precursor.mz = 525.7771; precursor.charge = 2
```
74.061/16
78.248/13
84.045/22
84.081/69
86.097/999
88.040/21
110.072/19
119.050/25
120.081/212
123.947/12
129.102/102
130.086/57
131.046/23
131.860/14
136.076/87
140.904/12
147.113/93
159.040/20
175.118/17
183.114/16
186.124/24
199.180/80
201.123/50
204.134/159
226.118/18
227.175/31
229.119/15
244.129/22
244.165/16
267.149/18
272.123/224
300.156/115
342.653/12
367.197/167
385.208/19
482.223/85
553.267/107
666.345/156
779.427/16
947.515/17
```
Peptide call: [Carbamyl]-DLILADYGK
Confidence: firm
Modified residues: carbamylation on the N-terminus; Chemical formula: C47H75N11O16; Precursor error: +0.3 ppm; Share of listed intensity explained: 84%; Cleavages seen: 8 of 8; Protein's organism: Homo sapiens; Observed mass: 1049.540 Da
Peak identities: 84.081 (K-NH3 immonium); 86.097 (L/I immonium); 88.040 (D immonium); 129.102 (y1-H2O); 130.086 (y1-NH3); 131.046 (a1); 136.076 (Y immonium); 147.113 (y1); 159.040 (b1); 186.124 (y2-H2O); 199.180 (internal-LI-CO); 204.134 (y2); 227.175 (internal-LI); 244.129 (a2); 272.123 (b2); 300.156 (internal-LAD); 367.197 (y3); 385.208 (b3); 482.223 (y4); 553.267 (y5); 666.345 (y6); 779.427 (y7)

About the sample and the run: This sample is of Homo sapiens origin. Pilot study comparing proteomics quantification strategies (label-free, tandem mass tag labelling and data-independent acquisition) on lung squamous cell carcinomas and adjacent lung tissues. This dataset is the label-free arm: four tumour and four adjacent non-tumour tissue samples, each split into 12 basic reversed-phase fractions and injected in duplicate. Protease: trypsin. The experiment used HCD for fragmentation.